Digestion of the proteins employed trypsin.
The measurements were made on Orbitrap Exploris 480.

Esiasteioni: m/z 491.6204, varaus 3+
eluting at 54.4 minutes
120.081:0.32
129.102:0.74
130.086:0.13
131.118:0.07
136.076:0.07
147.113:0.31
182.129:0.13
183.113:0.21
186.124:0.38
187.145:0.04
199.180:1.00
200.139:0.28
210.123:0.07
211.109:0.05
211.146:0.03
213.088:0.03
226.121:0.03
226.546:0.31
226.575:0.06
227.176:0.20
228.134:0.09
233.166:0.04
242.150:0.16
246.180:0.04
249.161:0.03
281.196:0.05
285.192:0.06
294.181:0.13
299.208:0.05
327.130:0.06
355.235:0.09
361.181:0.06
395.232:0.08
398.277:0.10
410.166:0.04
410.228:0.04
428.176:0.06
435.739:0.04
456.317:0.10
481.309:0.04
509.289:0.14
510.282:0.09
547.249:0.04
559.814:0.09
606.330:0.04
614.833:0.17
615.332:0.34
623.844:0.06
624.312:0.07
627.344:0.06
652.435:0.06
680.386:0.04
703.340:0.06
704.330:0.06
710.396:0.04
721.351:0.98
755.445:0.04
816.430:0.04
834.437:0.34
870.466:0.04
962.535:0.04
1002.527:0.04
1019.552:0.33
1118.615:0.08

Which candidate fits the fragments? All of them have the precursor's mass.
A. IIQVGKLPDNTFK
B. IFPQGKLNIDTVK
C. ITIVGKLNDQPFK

A
For the b and y ions, the match counts are 15 for A, 3 for B and 3 for C.

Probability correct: 99%
What each peak is:
120.081: Imm-F
129.102: y1-H2O
130.086: y1-NH3
147.113: y1
186.124: internal-GK
199.180: a2
200.139: internal-QV-CO
211.146: internal-LP
213.088: internal-PD
227.176: b2
228.134: internal-QV
242.150: internal-IQ
285.192: internal-VGK
294.181: y2
299.208: internal-GKL
327.130: internal-PDN
355.235: b3
361.181: y6++
395.232: y3
398.277: internal-VGKL
428.176: internal-PDNT
510.282: y9++
559.814: y10++
614.833: y11-H2O++
615.332: y11-NH3++
623.844: y11++
680.386: y12++
703.340: y6-H2O
704.330: y6-NH3
721.351: y6
816.430: y7-H2O
834.437: y7
962.535: y8
1002.527: y9-NH3
1019.552: y9
1118.615: y10